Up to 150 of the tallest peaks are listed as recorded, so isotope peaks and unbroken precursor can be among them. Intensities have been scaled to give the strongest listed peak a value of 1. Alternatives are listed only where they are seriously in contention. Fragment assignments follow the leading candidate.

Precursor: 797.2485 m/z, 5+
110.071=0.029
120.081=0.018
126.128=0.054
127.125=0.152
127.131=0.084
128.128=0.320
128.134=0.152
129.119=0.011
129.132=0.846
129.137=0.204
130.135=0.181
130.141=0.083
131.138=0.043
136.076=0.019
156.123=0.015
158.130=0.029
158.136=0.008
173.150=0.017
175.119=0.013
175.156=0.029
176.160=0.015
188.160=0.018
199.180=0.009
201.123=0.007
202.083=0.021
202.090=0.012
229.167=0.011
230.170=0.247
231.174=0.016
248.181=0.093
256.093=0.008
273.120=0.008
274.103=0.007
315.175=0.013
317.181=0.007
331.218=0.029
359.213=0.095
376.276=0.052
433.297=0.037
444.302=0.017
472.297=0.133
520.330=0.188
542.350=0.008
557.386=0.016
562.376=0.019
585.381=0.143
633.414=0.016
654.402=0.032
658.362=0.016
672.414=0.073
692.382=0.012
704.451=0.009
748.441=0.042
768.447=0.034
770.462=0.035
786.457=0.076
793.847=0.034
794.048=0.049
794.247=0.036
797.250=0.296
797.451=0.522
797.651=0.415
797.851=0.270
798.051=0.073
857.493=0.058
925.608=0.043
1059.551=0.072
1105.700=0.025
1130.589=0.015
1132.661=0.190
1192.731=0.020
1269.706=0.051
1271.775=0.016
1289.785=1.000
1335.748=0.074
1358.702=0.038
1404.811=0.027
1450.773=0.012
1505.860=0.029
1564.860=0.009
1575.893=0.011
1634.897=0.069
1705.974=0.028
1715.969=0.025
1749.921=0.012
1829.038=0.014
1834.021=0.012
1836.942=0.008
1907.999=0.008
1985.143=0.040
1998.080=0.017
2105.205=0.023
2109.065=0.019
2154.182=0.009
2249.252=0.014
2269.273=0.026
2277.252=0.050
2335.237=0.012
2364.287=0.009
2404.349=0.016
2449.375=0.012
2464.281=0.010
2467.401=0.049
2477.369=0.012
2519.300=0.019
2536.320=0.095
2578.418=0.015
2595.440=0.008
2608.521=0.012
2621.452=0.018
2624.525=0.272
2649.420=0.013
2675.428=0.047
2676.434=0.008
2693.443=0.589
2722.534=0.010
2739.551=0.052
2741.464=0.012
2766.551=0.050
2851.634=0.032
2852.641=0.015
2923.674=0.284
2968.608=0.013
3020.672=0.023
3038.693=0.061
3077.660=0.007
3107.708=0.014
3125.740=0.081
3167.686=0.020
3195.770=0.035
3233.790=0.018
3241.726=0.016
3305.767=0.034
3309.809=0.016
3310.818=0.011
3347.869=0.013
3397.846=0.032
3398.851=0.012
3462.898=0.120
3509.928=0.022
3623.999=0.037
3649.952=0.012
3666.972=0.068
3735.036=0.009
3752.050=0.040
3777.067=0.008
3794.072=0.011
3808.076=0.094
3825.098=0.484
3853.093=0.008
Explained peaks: 1289.79 is y8; 129.13 is reporter; 2693.44 is b20; 797.45 is precursor 5+ 13C; 797.65 is precursor 5+ 13C2; 128.13 is reporter; 797.25 is precursor 5+; 2923.67 is y20; 2624.53 is y17; 797.85 is precursor 5+ 13C3; 230.17 is intact tag; 129.14 is reporter; 520.33 is y3; 130.14 is reporter; 127.13 is reporter; 128.13 is reporter; 585.38 is b3; 472.30 is b2; 3462.90 is b25; 359.21 is b1; 127.13 is reporter; 130.14 is reporter; 3125.74 is y22; 786.46 is b5; 672.41 is b4; 1059.55 is b8; 3038.69 is y21; 857.49 is b6; 126.13 is reporter; 376.28 is y1; 2739.55 is y18; 2277.25 is b16; 794.05 is precursor-NH3 5+ 13C; 2675.43 is b20-H2O; 131.14 is reporter; 748.44 is y5; 1985.14 is b14; 1358.70 is b11; 433.30 is y2; 3624.00 is y27; 794.25 is precursor-NH3 5+ 13C2; 770.46 is PSK(tmt)LD internal; 793.85 is precursor-NH3 5+; 768.45 is b5-H2O; 3397.85 is y25; 654.40 is b4-H2O; 1505.86 is y10; 331.22 is a1; 1705.97 is y12; 1404.81 is y9; 1105.70 is y6; 1715.97 is b12; 3020.67 is y21-H2O; 202.08 is SN internal; 1192.73 is y7; 136.08 is Y immonium; 444.30 is a2; 1998.08 is y14; 1271.78 is y8-H2O; 231.17 is intact tag 13C; 557.39 is a3; 1130.59 is b9; 2578.42 is b19; 3107.71 is y22-H2O; 1829.04 is b13; 2249.25 is y16-H2O; 3347.87 is b24; 2477.37 is b18; 2449.38 is a18; 3398.85 is y25 13C; 2722.53 is y18-NH3; 2364.29 is b17; 2154.18 is y15; 273.12 is SNA internal; 256.09 is ASD-H2O internal; 542.35 is PSK(tmt) internal; 2676.43 is b20-H2O 13C; 274.10 is ASD internal; 201.12 is IS internal
Proposed peptide: (tmt)-ELISNASDALDK(tmt)IRYESLTDPSK(tmt)LDSGK(tmt)
Confidence in the match: secure, 99%
Chemical formula: C163[13C]16H297N39[15N]4O57; Calculated monoisotopic mass: 3981.2082 Da; Precursor error: -0.5 ppm; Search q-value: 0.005; Precursor neutral mass: 3981.206 Da

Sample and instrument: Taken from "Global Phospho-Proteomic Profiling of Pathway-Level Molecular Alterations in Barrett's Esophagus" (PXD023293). Material from Homo sapiens was analysed. The sample: material: esophageal biopsy; multiplexed: Barrett's esophagus, paired adjacent normal and non-Barrett's control biopsies. Protease: trypsin. The instrument in this experiment was Q Exactive HF-X. Where isotope peaks gave a fragment's charge, it was converted to its singly charged m/z.